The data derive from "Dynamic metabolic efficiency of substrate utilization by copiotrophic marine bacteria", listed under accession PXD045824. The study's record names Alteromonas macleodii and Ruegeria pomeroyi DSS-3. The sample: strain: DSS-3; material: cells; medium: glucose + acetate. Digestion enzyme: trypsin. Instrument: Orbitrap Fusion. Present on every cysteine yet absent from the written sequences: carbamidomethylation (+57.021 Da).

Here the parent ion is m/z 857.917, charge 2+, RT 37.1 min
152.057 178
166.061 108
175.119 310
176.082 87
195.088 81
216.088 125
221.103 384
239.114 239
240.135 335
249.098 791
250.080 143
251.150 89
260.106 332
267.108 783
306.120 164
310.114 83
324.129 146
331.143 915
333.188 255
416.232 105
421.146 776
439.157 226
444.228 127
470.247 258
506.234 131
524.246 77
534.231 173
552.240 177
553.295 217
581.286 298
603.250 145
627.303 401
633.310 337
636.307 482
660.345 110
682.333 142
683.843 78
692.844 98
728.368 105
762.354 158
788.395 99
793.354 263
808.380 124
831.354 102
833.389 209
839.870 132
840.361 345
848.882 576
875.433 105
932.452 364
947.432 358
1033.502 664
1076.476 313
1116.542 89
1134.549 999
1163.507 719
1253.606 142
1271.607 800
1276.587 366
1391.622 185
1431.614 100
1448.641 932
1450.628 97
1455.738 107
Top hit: VCAIHTTGSQSGNGAVR (prob. 99%)
Mods: only the fixed ones
Calculated monoisotopic mass: 1713.8217 Da
Share of listed intensity explained: 40%
Bond coverage: 11 of 16
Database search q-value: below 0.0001
Protein match: Serine protease (SPO2645, Q5LQ51)
Organism: Ruegeria pomeroyi
Ions assigned: 175.12 is y1, 260.11 is b2, 331.14 is b3, 416.23 is a4, 444.23 is b4, 553.30 is a5, 581.29 is b5, 627.30 is y13-H2O++, 636.31 is y13++, 660.35 is y7, 682.33 is b6, 683.84 is y14-H2O++, 692.84 is y14++, 728.37 is y15++, 762.35 is b16-NH3++, 788.40 is y8, 808.38 is y16++, 875.43 is y9, 932.45 is y10, 1033.50 is y11, 1116.54 is y12-H2O, 1134.55 is y12, 1253.61 is y13-H2O, 1271.61 is y13, 1455.74 is y15
Further peaks fit a co-eluting peptide: EHGDLSENAEYHSAR (2+, m/z 857.87): 267.11 is b2, 324.13 is b3, 333.19 is y3, 439.16 is b4, 470.25 is y4, 552.24 is b5, 633.31 is y5, 833.39 is y7, 947.43 is y8, 1076.48 is y9, 1163.51 is y10, 1276.59 is y11, 1391.62 is y12, 1448.64 is y13